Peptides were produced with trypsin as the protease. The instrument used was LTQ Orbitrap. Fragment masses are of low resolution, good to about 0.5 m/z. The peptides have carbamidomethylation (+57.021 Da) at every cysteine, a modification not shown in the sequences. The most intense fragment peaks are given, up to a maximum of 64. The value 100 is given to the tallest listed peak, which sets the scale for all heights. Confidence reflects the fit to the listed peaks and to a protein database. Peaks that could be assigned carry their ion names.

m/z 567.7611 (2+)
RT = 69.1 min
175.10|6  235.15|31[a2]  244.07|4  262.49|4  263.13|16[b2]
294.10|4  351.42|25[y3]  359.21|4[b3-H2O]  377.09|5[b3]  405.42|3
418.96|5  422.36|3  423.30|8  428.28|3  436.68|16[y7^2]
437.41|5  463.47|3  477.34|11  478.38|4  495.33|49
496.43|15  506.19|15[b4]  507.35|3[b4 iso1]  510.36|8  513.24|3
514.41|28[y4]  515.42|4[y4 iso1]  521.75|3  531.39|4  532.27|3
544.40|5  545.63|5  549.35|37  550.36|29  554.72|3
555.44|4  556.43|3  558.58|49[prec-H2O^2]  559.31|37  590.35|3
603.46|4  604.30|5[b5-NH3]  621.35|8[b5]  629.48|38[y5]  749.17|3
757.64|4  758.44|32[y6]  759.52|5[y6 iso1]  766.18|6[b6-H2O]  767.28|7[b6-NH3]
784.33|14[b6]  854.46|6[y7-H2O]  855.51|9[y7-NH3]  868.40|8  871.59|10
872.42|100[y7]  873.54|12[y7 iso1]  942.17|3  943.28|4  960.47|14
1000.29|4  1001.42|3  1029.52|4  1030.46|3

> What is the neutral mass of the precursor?
The expression (m/z − 1.00728) × 2 evaluates to 1133.508 Da.

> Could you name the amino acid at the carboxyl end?
Arginine, i.e. R.

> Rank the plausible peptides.
1. DFNEDYGLR(+6.02), probability 99%